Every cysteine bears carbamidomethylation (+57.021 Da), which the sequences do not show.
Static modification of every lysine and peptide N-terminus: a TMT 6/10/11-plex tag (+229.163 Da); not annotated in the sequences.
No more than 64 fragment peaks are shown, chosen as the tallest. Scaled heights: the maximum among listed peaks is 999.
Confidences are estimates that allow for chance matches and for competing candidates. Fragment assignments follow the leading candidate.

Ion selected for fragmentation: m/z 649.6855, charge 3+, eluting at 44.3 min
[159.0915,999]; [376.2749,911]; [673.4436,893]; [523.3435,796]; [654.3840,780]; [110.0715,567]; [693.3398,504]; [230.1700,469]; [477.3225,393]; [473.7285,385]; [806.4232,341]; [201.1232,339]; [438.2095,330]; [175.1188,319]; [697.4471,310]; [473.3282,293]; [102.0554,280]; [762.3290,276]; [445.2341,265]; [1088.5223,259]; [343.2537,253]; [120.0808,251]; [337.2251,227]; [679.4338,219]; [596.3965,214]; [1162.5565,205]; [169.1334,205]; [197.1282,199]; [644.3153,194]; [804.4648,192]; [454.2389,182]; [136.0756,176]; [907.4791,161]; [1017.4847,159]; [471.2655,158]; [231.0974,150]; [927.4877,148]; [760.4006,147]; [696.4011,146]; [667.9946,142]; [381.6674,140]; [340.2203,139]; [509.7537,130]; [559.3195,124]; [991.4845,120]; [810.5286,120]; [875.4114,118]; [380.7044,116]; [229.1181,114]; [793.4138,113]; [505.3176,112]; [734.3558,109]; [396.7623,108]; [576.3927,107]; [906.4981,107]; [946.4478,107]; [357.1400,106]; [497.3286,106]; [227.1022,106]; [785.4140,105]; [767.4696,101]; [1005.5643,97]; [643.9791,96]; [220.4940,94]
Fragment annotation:
102.06	Imm-E
159.09	Imm-W
230.17	tag ion
337.23	y4++
376.27	y1
477.32	y2
576.39	y3
673.44	y4
762.33	b5
875.41	b6
946.45	b7
1017.48	b8
1088.52	b9
Proposed peptide: GECDALAAAWPVTK, probability 99%
Chemical formula: C81[13C]8H141N19[15N]2O25S
Monoisotopic mass: 1946.0337 Da
Precursor mass error: +0.5 ppm
Explained intensity: 32%
Backbone bonds with an ion: 9 of 13
Probably mixed in: GMEVFLVHGELEK, charge 3, m/z 649.37; its peaks: y2 505.32, b5 793.41, y5 804.46, b6 906.50, b7 1005.56

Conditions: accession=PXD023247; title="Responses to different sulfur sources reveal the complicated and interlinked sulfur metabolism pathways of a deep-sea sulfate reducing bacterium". The sample was sourced from Oceanidesulfovibrio marinus. A sulfate-reducing bacterium isolated from deep-sea cold seep sediment was grown in sulfate-reducing medium with different added sulfur sources (sulfate, thiosulfate, sulfite, sulfide) or incubated in situ at a cold seep versus the laboratory, and its proteome was compared by TMT-labelled quantitative proteomics. The runs are high-pH reverse-phase fractions of a pooled TMT-labelled peptide mixture. The sample was digested using trypsin. The fragmentation method was HCD, and the measurements were made on Q Exactive Plus.